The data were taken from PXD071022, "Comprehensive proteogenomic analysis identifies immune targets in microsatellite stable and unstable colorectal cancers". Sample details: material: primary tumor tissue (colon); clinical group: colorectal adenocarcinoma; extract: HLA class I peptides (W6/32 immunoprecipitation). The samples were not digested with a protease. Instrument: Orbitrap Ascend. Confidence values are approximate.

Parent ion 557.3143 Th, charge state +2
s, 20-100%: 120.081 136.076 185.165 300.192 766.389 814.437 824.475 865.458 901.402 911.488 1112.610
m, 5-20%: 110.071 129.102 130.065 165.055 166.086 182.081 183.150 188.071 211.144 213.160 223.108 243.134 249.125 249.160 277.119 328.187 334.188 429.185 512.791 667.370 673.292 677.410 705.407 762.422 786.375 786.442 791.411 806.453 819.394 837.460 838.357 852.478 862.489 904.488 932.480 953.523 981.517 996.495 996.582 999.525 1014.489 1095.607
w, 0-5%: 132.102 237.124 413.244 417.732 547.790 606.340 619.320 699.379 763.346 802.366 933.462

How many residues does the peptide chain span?
Peptide length = 9 residues.

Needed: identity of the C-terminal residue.
Residue: alanine (A).

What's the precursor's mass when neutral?
The calculation (m/z − 1.00728) × 2 returns 1112.614 Da.

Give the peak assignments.
y3 +PLA 300.192, b5 667.370, b5^2+ 334.188, b6 +F 814.437, b7 +P 911.488, b8^2+ +L 512.791, a6 786.442, H immonium 110.071, F immonium 120.081, Y immonium 136.076

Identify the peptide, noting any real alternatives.
YPRIHFPLA (prob. 90%)

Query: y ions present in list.
y3.

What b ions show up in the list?
b5, b6, b7 and b8.

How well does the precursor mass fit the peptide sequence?
The calculated m/z equals 557.3138; accordingly, the error equals +0.9 ppm.